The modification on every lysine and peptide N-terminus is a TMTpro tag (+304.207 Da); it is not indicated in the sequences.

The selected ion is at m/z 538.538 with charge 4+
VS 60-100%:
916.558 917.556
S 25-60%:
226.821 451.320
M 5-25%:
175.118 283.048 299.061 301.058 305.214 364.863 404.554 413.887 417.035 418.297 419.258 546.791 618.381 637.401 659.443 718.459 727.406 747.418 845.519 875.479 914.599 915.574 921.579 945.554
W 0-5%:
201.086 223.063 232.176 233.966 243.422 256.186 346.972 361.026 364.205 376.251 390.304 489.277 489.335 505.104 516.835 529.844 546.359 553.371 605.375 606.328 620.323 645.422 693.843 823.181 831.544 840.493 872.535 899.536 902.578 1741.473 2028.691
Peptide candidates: {"LHGDLHDFM(+15.99)QWK": "99%"}
Modifications: oxidation on M9
Calculated mass: 2150.1228 Da
Neutral mass: 2150.123 Da
Order not shown by the fragments: H2-D4
Peak labels: 305.214 intact tag; 364.205 b4 2+; 364.863 b7 3+; 390.304 a1; 413.887 b8 3+; 418.297 b1; 451.320 y1; 489.277 b6 2+; 546.791 b7 2+; 620.323 b8 2+; 637.401 y2; 693.843 b9 2+; 727.406 b4; 840.493 b5

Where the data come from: Digested with trypsin. MS/MS acquired on Orbitrap Fusion Lumos.